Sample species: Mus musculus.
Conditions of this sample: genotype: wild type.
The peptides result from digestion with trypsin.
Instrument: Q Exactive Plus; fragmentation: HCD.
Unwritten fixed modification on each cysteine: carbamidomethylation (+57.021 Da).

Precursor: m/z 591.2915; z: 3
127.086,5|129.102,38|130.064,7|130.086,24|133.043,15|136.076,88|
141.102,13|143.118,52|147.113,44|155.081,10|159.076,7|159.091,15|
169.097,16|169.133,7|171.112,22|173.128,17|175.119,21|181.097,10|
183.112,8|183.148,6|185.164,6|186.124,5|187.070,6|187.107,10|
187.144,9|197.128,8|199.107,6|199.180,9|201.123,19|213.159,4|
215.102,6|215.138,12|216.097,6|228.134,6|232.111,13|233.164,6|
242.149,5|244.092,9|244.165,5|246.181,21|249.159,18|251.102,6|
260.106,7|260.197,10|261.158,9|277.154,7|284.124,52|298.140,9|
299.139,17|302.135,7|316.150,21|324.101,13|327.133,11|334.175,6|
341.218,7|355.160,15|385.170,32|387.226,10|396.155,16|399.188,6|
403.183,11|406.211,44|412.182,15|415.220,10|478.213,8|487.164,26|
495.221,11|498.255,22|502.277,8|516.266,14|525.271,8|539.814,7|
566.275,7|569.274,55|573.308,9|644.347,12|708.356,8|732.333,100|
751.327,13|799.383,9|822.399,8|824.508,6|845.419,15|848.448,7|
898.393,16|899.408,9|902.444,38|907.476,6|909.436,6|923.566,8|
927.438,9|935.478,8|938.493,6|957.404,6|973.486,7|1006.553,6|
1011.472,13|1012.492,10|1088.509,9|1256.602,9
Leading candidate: ISN(deam)VTPADAGIYYCVK
Estimated confidence: near certain
PTMs: deamidation on N3
Elemental formula: C79H122N18O26S
Error: +1.6 ppm
Explained intensity: 73%
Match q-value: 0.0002
Observed mass: 1770.853 Da
Ions assigned:
| m/z | ion |
|---|---|
| 732.333 | y_5 |
| 136.076 | Imm-Y |
| 569.274 | y_4 |
| 284.124 | int. PAD |
| 143.118 | int. GI-CO |
| 406.211 | y_3 |
| 147.113 | y_1 |
| 129.102 | y_1-H2O |
| 902.444 | y_7 |
| 385.170 | int. TPAD |
| 487.164 | int. YYC |
| 130.086 | y_1-NH3 |
| 498.255 | b_5-H2O |
| 171.112 | int. GI |
| 246.181 | y_2 |
| 316.150 | b_3 |
| 201.123 | b_2 |
| 249.159 | int. IY-CO |
| 173.128 | a_2 |
| 299.139 | int. YY-CO |
| 169.097 | int. PA |
| 133.043 | Imm-C(cam) |
| 355.160 | int. PADA |
| 412.182 | int. PADAG |
| 845.419 | y_6 |
| 516.266 | b_5 |
| 324.101 | int. YC |
| 141.102 | int. PA-CO |
| 232.111 | int. CV-CO |
| 403.183 | int. SN(deam)VT |
| 327.133 | int. YY |
| 187.107 | int. N(deam)V-CO |
| 415.220 | b_4 |
| 181.097 | int. TP-H2O |
| 387.226 | a_4 |
| 799.383 | b_8 |
| 244.092 | int. DAG |
| 1088.509 | y_9 |
| 298.140 | b_3-H2O |
| 927.438 | b_10 |
| 1256.602 | y_11 |
| 183.112 | b_2-H2O |
| 302.135 | int. SN(deam)V |
| 260.106 | int. CV |
| 277.154 | int. IY |
| 973.486 | y_8 |
| 159.076 | int. AD-CO |
| 909.436 | b_10-H2O |
| 334.175 | int. GIY |
| 199.107 | int. TP |
| 215.102 | int. N(deam)V |
| 187.070 | int. AD |
| 242.149 | int. AGI |